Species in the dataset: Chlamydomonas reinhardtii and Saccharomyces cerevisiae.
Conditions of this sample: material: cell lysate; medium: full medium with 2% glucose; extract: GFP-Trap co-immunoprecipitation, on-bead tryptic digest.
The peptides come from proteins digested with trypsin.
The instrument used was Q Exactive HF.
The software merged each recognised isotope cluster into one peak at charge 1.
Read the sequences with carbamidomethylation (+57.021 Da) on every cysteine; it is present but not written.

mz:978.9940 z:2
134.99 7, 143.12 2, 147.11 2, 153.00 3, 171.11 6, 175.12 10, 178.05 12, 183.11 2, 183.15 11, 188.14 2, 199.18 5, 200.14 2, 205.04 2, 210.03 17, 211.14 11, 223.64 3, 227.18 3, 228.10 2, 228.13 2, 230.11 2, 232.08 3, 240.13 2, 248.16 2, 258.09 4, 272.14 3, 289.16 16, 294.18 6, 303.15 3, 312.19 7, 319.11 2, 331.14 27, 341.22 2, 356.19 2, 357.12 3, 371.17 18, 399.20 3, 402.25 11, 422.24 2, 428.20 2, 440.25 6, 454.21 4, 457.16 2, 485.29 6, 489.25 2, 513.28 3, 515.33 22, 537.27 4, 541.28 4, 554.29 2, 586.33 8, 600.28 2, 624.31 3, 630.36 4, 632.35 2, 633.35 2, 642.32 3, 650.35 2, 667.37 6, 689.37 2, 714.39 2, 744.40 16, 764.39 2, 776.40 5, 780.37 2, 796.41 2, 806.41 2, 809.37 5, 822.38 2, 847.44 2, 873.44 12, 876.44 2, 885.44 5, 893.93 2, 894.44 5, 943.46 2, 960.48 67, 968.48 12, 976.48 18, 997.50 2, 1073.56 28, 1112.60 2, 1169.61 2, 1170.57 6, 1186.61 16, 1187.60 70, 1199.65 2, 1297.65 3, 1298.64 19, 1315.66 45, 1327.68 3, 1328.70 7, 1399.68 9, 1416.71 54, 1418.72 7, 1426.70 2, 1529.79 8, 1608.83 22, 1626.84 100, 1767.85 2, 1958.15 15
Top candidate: VACPLTQNLSENDLINR
Confidence: secure
Not ruled out: -
Formula: C81H137N25O29S
Precursor mass error: -0.0 ppm
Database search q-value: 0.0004
From protein: Phospholipid-transporting ATPase NEO1 (NEO1, P40527)
Precursor neutral mass: 1955.973 Da
Order not shown by the fragments: V1-A2
Fragment annotation: 143.12 [a2] | 171.11 [b2] | 175.12 [y1] | 183.15 [PL-CO internal] | 199.18 [LI-CO internal] | 200.14 [NL-CO internal] | 211.14 [PL internal] | 227.18 [LI internal] | 228.13 [NL internal] | 230.11 [TQ internal] | 232.08 [AC internal] | 258.09 [CP internal] | 272.14 [y2-NH3] | 289.16 [y2] | 294.18 [PLT-H2O internal] | 303.15 [a3] | 312.19 [PLT internal] | 331.14 [b3] | 341.22 [LIN internal] | 356.19 [QNL internal] | 371.17 [CPL internal] | 402.25 [y3] | 428.20 [b4] | 440.25 [PLTQ internal] | 513.28 [a5] | 515.33 [y4] | 541.28 [b5] | 554.29 [PLTQN internal] | 624.31 [b6-H2O] | 630.36 [y5] | 642.32 [b6] | 667.37 [PLTQNL internal] | 744.40 [y6] | 873.44 [y7] | 885.44 [y15-NH3²⁺] | 893.93 [y15²⁺] | 960.48 [y8] | 1073.56 [y9] | 1170.57 [y10-NH3] | 1187.60 [y10] | 1297.65 [y11-H2O] | 1298.64 [y11-NH3] | 1315.66 [y11] | 1399.68 [y12-NH3] | 1416.71 [y12] | 1529.79 [y13] | 1608.83 [y14-H2O] | 1626.84 [y14]